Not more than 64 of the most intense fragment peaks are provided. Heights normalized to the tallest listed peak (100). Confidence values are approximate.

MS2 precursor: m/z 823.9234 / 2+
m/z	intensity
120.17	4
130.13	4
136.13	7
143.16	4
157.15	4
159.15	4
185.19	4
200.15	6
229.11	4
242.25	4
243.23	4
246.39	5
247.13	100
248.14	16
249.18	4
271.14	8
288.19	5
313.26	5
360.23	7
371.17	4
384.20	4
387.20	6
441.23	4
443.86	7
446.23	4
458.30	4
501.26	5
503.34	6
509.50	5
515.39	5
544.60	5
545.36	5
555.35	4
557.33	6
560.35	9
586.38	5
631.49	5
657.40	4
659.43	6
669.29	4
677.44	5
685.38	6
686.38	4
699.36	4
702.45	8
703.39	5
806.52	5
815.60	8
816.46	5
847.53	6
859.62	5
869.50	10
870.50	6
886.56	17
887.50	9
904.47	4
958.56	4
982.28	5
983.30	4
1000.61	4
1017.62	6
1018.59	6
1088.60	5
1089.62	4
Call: ALQQNFLAMAAQLPM (confidence 99%)
Mods: none
Monoisotopic mass: 1645.8320 Da
Mass error: +0.1 ppm
Explained intensity: 46%
Bond coverage: 10 of 14
Organism: Homo sapiens
Precursor neutral mass: 1645.832 Da
Termini: one end was not made by the enzyme
Order not shown by the fragments: A1-L2, L7-A8, A11-Q12, P14-M15
Marked peaks: 120.17 is imm(F) | 157.15 is a2 | 185.19 is b2 | 247.13 is y2 | 313.26 is b3 | 360.23 is y3 | 441.23 is b4 | 555.35 is b5 | 685.38 is b6-NH3 | 702.45 is b6 | 869.50 is b8-NH3 | 870.50 is b8-NH3 13C | 886.56 is b8 | 887.50 is b8 13C | 1000.61 is b9-NH3 | 1017.62 is b9 | 1088.60 is b10 | 1089.62 is b10 13C

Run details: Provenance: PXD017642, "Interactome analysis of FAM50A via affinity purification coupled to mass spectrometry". Material from Homo sapiens was analysed. Conditions of this sample: strain: HEK-293T/17; material: cells, whole-cell extract; extract: streptavidin affinity purification, on-bead tryptic digest. Enzymatic digestion was performed using trypsin. Fragmentation was carried out by HCD, with Orbitrap Fusion as the instrument. Expect fragment mass errors of up to 0.5 m/z.